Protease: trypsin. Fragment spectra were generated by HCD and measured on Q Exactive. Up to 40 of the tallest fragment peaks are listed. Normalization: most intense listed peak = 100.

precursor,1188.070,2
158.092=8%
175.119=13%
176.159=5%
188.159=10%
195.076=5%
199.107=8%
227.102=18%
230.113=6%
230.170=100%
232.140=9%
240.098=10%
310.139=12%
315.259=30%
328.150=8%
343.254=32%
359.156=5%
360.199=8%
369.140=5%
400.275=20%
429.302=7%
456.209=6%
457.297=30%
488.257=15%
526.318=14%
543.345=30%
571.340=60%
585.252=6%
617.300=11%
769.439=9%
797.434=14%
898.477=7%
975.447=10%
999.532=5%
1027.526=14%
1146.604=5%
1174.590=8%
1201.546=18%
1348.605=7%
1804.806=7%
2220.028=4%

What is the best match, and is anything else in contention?
(+229.16)-LGGNPETEFPETQEEQQGR
P(correct): 0.99
Competing matches: none in contention

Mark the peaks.
175.119,y1
232.140,y2
360.199,y3
488.257,y4
617.300,y5
975.447,y8
1201.546,y10
1348.605,y11
1804.806,y15
343.254,b1
400.275,b2
457.297,b3
571.340,b4
797.434,b6
898.477,b7
1027.526,b8
1174.590,b9
158.092,y1-NH3
315.259,a1
429.302,a3
543.345,a4
769.439,a6
999.532,a8
1146.604,a9
199.107,internal PE-CO
227.102,internal PE
230.113,internal TQ
310.139,internal PET-H2O
328.150,internal PET
359.156,internal ETQ
456.209,internal PETQ
585.252,internal PETQE
230.170,intact tag

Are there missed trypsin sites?
No site was missed.

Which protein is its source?
Legumin J (LEGJ, P05692, Pisum sativum), residues 187 to 205; it is shared, with other genes numbering 4.

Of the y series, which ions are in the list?
y1, y2, y3, y4, y5, y8, y10, y11 and y15.